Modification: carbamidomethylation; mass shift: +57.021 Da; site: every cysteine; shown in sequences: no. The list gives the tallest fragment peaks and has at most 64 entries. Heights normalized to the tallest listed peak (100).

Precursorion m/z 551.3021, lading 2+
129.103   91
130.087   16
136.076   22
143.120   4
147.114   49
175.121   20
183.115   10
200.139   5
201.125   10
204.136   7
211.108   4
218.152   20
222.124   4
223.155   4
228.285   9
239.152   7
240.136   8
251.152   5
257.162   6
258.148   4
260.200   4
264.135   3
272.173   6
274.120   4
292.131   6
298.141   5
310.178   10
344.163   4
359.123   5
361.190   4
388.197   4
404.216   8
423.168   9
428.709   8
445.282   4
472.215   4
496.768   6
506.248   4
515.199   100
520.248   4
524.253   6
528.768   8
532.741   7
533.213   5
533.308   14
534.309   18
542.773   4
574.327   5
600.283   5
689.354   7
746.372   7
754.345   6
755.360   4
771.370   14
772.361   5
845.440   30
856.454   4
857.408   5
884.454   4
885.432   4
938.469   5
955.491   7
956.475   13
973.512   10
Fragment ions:
129.103	y1-H2O
130.087	y1-NH3
147.114	y1
201.125	y2-NH3
218.152	y2
239.152	b2-H2O
240.136	b2-NH3
257.162	b2
359.123	DEN internal
445.282	y4
574.327	y5
689.354	y6
754.345	b7-NH3
771.370	b7
845.440	y8
856.454	a8
884.454	b8
938.469	b9-NH3
955.491	b9
956.475	y9-NH3
973.512	y9
Best match: KQGVDENIAK, 99%
Monoisotopic mass: 1100.5826 Da
Mass error: +6.4 ppm
Explained intensity: 45%
Bond coverage: 8 of 9
Protein: Calnexin (A0A8R1WHT7)
Residues: 78-87
Protein's organism: Bombyx mori
Precursor neutral mass: 1100.590 Da
Residues whose order the peaks leave open: G3-V4

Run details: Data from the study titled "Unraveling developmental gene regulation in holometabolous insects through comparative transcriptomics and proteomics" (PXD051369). Origin (species): Bombyx mori. Experimental condition: material: whole animal; time: egg, freshly laid (white); stage: egg. The peptides come from proteins digested with trypsin. Spectra were acquired by HCD fragmentation; the instrument was Orbitrap Exploris 480.